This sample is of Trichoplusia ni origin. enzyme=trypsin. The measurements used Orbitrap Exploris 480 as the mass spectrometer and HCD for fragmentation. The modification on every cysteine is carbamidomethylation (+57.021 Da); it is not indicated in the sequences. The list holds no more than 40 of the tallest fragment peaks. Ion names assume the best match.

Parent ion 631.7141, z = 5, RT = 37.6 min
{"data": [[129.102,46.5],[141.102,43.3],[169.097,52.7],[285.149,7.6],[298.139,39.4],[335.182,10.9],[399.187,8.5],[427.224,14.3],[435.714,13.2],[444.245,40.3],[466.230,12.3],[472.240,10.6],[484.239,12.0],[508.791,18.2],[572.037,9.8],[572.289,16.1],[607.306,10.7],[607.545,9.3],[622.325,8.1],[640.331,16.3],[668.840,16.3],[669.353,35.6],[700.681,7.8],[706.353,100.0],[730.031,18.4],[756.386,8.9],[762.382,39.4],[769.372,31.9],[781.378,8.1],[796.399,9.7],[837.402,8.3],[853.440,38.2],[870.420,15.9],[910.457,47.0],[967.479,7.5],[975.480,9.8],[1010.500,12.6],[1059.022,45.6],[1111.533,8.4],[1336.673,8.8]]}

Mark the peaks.
ion	m/z
y4	444.245
y6 +PQ	669.353
y6++	335.182
y7 +S	756.386
y8 +P	853.440
y8++	427.224
y10 +EE	1111.533
y12 +PK	1336.673
y12++	668.840
y16++	910.457
y16+++	607.306
y18++ +AE	1010.500
y19++ +P	1059.022
y19+++	706.353
y20+++ +A	730.031
y21+++ +P	762.382
b4	472.240
b5++ +P	285.149
b6 +A	640.331
b7 +E	769.372
b8 +T	870.420
b8++	435.714
b9 +P	967.479
b9++	484.239
b15++	781.378
y1-H2O	129.102
b6-H2O	622.325
internal PA-CO	141.102
internal PA	169.097
internal EPA	298.139
internal PAET	399.187
internal PAPAE	466.230

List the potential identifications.
VKDEPAETPAPAEPEKEPKEEPSPQPAEK
Chance of being right: 0.99
Competing matches: n/a

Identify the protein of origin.
SWI/SNF complex subunit SMARCC2 (LOC113499562, A0A7E5W5W6), residues 775 to 803.

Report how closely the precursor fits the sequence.
Error -0.4 ppm vs. calculated m/z 631.7144.